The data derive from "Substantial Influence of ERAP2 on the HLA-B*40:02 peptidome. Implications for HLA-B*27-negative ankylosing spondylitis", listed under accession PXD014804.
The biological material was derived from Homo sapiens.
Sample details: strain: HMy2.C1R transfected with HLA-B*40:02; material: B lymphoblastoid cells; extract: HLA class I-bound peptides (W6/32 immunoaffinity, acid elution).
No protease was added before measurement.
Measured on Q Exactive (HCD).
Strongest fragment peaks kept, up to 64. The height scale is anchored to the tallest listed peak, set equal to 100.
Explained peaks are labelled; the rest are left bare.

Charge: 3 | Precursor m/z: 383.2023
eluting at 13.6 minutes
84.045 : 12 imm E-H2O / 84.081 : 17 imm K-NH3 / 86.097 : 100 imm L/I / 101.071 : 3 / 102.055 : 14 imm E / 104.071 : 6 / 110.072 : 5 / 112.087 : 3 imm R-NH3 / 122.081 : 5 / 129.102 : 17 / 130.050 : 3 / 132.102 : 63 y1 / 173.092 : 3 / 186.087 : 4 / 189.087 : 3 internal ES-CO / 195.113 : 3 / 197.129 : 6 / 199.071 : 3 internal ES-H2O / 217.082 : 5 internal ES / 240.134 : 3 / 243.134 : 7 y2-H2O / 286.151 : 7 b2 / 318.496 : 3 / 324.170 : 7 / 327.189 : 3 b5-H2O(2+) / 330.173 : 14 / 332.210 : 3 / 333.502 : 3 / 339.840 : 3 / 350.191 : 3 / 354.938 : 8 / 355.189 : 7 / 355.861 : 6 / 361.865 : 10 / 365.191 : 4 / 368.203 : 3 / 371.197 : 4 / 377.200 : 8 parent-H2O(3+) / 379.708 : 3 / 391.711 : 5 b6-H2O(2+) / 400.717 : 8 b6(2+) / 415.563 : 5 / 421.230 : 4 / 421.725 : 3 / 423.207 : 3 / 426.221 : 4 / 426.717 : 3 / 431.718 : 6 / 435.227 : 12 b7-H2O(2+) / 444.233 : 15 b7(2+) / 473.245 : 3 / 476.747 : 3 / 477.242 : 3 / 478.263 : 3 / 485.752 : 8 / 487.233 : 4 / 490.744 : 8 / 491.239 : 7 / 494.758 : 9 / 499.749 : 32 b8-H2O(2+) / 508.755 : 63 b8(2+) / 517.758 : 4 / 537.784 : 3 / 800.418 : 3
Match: REKKEESEL [0.98]
Modifications: none
Formula: C47H82N14O19
Calculated monoisotopic mass: 1146.5881 Da
Error: -2.6 ppm
Taxon: Homo sapiens
Precursor neutral mass: 1146.585 Da
Order not shown by the fragments: R1-E2, K3-E6